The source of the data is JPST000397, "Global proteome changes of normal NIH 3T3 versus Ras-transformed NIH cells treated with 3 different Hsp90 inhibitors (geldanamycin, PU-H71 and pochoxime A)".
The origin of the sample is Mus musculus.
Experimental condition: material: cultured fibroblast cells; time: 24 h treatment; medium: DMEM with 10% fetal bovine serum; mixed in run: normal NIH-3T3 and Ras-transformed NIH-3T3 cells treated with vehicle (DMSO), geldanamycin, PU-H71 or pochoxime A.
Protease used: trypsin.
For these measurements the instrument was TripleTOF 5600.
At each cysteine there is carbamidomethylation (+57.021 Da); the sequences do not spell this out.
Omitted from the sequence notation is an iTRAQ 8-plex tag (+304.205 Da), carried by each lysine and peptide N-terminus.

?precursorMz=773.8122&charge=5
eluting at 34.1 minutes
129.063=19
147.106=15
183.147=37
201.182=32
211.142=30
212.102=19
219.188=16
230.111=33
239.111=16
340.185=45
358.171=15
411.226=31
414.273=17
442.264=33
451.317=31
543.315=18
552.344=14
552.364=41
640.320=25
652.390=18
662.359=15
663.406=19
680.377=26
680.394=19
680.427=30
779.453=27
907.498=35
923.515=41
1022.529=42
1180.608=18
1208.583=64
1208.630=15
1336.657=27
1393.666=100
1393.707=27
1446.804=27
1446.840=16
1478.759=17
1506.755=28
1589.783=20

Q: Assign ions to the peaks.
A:
m/z 451.317: y1 +K
m/z 552.364: y2 +T
m/z 680.427: y3 +Q
m/z 923.515: y5 +NE
m/z 1446.804: y10
m/z 442.264: b1 +H
m/z 543.315: b2 +T
m/z 680.377: b3 +H
m/z 779.453: b4 +V
m/z 907.498: b5 +Q
m/z 1022.529: b6 +D
m/z 1208.583: b8 +GE
m/z 640.320: b9^2+ +A
m/z 1336.657: b10 +G
m/z 1393.666: b11 +G
m/z 1506.755: b12 +I
m/z 663.406: y3-17
m/z 662.359: b3-18
m/z 1589.783: b13-18
m/z 414.273: a1
m/z 652.390: a3
m/z 1478.759: a12
m/z 183.147: int(PL-28)
m/z 211.142: int(PL)
m/z 212.102: int(TQ-18)
m/z 230.111: int(TQ)
m/z 239.111: int(TH)
m/z 340.185: int(PLE)
m/z 358.171: int(TQQ)

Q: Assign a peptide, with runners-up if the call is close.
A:
1. HTHVQDGEAGGITQQIGATNVPLEAINEQTK | 0.99

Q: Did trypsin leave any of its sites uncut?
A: No, none.